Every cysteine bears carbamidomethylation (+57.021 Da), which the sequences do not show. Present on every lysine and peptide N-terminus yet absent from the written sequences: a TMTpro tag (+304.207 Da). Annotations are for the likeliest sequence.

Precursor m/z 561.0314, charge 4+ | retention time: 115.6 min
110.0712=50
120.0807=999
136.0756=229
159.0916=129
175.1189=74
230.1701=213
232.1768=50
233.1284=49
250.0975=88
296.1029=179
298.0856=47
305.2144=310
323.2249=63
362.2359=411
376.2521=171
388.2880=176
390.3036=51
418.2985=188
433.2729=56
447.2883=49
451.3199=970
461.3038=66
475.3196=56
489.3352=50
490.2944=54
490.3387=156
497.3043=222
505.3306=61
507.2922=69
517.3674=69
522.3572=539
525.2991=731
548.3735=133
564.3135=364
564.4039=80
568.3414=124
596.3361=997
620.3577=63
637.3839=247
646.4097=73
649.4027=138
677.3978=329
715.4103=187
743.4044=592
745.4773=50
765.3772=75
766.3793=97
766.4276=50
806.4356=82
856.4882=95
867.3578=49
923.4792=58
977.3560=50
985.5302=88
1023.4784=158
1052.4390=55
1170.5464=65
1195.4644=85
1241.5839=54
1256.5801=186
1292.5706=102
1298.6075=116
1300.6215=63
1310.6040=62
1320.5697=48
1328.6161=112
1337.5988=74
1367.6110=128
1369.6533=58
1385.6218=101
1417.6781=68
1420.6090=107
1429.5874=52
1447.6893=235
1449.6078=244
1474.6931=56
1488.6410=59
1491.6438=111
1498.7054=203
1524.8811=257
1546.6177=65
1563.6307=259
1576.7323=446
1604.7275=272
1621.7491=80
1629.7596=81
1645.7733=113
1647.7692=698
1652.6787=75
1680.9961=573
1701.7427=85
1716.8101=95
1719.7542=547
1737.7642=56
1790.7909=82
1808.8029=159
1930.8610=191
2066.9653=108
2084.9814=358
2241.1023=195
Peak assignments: 451.3199 (y1); 522.3572 (y2); 637.3839 (y3); 766.4276 (y4); 1385.6218 (y9); 1498.7054 (y10); 1645.7733 (y11); 1716.8101 (y12); 362.2359 (b1); 525.2991 (b2); 596.3361 (b3); 743.4044 (b4); 856.4882 (b5); 1023.4784 (b6); 1170.5464 (b7); 1241.5839 (b8); 1328.6161 (b9); 1604.7275 (b11); 1719.7542 (b12); 1790.7909 (b13); 505.3306 (y2-NH3); 620.3577 (y3-NH3); 1367.6110 (y9-H2O); 507.2922 (b2-H2O); 1310.6040 (b9-H2O); 1701.7427 (b12-H2O); 497.3043 (a2); 568.3414 (a3); 715.4103 (a4); 1300.6215 (a9); 1576.7323 (a11); 2241.1023 (parent); 120.0807 (F immonium); 136.0756 (Y immonium); 305.2144 (tag ion)
Match: GYAFIEFASFEDAK with a calcium ion in place of two protons (+37.947 Da) (unlocalised)
P(correct): 90%
Protein: Nucleolin (Ncl, P09405)

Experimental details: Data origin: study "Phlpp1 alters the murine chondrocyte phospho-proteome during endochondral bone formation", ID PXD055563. In terms of species, the sample is from Mus musculus. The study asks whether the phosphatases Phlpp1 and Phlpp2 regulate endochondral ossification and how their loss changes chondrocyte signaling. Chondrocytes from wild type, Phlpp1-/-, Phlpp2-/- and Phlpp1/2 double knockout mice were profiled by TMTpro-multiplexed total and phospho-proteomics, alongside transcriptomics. Experimental condition: material: chondrocytes; extract: total protein (unenriched); fraction: 08. Digestion was done with trypsin. Acquisition instrument: Orbitrap Fusion Lumos.